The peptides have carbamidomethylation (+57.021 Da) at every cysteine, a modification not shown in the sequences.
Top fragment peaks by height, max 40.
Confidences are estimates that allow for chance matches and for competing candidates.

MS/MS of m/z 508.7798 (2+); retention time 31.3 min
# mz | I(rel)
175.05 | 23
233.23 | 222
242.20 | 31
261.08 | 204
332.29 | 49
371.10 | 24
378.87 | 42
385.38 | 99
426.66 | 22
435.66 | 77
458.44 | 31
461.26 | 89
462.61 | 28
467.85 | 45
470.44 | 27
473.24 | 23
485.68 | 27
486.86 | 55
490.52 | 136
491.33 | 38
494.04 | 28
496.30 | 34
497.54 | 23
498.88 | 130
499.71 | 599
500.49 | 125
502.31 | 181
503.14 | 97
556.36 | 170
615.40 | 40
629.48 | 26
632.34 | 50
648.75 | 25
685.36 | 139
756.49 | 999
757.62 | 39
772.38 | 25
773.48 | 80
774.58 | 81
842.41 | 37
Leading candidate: FIAEGNPLR (99%)
Elemental formula: C46H73N13O13
Monoisotopic mass: 1015.5451 Da
Precursor mass error: -0.0 ppm
Bond coverage: 5 of 8
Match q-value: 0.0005
Assigned peaks: 175.05 [y1]; 385.38 [y3]; 556.36 [y5]; 685.36 [y6]; 756.49 [y7]; 378.87 [y7++]; 261.08 [b2]; 332.29 [b3]; 461.26 [b4]; 632.34 [b6]; 842.41 [b8]; 615.40 [b6-NH3]; 233.23 [a2]; 499.71 [prec-H2O++]; 757.62 [y7 13C]

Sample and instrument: Sample details: organism: Glycine max (soybean). The digest was prepared with trypsin. The mass spectrometer used for acquisition was LTQ Orbitrap. Low-resolution MS/MS; allow 0.5 m/z on fragment masses.